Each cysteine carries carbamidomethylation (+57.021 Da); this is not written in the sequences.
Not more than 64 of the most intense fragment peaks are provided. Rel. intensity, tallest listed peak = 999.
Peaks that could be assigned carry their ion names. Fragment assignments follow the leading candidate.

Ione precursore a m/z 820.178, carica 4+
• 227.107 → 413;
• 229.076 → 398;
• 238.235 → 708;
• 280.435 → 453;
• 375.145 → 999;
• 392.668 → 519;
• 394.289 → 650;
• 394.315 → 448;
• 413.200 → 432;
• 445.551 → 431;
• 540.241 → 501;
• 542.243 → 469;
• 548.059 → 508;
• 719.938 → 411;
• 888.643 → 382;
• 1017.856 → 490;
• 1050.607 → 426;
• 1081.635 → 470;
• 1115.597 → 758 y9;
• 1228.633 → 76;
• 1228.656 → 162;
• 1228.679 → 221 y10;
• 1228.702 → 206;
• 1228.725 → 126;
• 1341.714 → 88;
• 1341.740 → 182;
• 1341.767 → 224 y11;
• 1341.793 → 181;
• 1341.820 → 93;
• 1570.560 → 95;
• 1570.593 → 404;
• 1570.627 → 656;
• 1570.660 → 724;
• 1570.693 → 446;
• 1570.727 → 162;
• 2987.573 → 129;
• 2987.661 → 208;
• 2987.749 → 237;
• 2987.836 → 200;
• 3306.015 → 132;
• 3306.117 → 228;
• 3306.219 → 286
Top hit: TLVDSLASETSGDFESALLLILNTCLNRPK
Chance of being right: 60%

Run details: Biological source: Schistosoma mansoni. Sample conditions: material: esophageal fragment of adult worm; time: adult, 45 days after mouse infection. The protease here was trypsin. Instrument = Q Exactive HF.